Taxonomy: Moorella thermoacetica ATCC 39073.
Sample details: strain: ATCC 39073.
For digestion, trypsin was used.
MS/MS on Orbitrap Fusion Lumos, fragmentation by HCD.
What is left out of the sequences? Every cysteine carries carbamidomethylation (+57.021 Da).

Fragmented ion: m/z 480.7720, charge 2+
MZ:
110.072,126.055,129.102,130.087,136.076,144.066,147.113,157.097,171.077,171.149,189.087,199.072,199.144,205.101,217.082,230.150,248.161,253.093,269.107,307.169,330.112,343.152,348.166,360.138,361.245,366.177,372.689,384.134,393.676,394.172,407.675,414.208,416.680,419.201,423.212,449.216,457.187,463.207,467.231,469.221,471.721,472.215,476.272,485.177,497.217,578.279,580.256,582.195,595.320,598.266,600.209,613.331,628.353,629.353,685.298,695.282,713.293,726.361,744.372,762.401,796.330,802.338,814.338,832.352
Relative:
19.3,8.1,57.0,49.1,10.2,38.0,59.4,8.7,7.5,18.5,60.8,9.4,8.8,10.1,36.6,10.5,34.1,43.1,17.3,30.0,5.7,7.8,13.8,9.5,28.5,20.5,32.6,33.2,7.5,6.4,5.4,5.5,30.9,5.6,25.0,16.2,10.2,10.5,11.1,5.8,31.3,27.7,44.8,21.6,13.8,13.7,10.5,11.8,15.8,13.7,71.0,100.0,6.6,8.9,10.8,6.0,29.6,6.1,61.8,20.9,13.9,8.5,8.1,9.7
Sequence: no reliable match
Precursor neutral mass: 959.529 Da